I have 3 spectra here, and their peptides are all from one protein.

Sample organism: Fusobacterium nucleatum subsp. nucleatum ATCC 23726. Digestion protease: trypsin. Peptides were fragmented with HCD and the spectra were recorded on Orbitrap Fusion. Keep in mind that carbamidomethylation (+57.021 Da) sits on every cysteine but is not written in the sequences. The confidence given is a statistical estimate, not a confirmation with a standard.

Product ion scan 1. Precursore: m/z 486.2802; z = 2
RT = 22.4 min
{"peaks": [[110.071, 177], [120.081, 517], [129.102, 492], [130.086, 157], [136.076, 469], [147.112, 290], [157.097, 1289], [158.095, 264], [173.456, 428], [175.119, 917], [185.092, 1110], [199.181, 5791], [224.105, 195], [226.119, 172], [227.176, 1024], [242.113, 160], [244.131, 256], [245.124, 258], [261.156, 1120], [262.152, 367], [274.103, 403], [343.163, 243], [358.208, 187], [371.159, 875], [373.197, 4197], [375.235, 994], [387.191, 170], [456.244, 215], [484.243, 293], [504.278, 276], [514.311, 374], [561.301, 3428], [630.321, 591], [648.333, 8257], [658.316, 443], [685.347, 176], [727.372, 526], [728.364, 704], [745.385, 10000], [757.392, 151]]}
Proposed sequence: IIPSGEISR 0.99
Annotated peaks:
175.119 y1 +R
262.152 y2 +S
375.235 y3 +I
504.278 y4 +E
561.301 y5 +G
648.333 y6 +S
745.385 y7 +P
373.197 y7^2+
227.176 b2 +II
158.095 y1-17
245.124 y2-17
358.208 y3-17
244.131 y4-17^2+
630.321 y6-18
727.372 y7-18
728.364 y7-17
199.181 a2
157.097 int PS-28
185.092 int PS
224.105 int PSG-18
242.113 int PSG
274.103 int SGE
371.159 int PSGE
387.191 int SGEI
484.243 int PSGEI

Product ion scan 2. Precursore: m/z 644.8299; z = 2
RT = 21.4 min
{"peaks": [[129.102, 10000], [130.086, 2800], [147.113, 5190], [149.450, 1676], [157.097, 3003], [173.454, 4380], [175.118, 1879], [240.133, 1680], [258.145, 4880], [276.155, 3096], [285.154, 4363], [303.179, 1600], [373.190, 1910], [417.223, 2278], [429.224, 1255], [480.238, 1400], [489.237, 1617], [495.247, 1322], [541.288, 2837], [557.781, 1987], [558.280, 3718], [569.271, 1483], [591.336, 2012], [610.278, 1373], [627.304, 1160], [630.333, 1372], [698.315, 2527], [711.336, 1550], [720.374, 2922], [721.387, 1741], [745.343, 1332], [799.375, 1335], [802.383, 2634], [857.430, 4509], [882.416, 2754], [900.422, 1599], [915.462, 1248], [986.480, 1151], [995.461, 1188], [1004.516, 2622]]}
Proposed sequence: GVQFHETTIEK 0.99
Annotated peaks:
147.113 y1 +K
276.155 y2 +E
591.336 y5 +TTI
720.374 y6 +E
857.430 y7 +H
429.224 y7^2+
1004.516 y8 +F
157.097 b2 +GV
285.154 b3 +Q
698.315 b6 +FHE
799.375 b7 +T
900.422 b8 +T
130.086 y1-17
258.145 y2-18
986.480 y8-18
557.781 y9-18^2+
558.280 y9-17^2+
882.416 b8-18
129.102 a2

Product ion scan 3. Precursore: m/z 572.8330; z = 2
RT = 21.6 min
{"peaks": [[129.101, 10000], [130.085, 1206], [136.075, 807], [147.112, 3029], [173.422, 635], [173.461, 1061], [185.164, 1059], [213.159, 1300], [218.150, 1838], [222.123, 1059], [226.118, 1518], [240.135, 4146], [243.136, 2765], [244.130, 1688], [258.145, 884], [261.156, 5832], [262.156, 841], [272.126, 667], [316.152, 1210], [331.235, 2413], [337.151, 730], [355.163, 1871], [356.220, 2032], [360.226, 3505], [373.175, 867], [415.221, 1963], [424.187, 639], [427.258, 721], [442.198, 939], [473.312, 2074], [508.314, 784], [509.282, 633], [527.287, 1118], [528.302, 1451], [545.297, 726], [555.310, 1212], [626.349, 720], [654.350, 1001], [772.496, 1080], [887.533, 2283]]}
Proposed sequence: EKDSIVIVNK 0.99
Annotated peaks:
147.112 y1 +K
261.156 y2 +N
360.226 y3 +V
473.312 y4 +I
772.496 y7 +SIV
887.533 y8 +D
508.314 y9^2+ +K
258.145 b2 +EK
373.175 b3 +D
129.101 y1-18
130.085 y1-17
244.130 y2-17
240.135 b2-18
355.163 b3-18
442.198 b4-18
654.350 b6-18
185.164 int IV-28
213.159 int IV
316.152 int DSI
415.221 int DSIV

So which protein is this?
Ribosome biogenesis GTPase YqeH (yqeH, D5RCM8).

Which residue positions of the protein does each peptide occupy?
EKDSIVIVNK (94-103), IIPSGEISR (233-241), GVQFHETTIEK (279-289).

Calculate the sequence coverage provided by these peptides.
The peptides include 30 of the 366 residues of the protein (8%).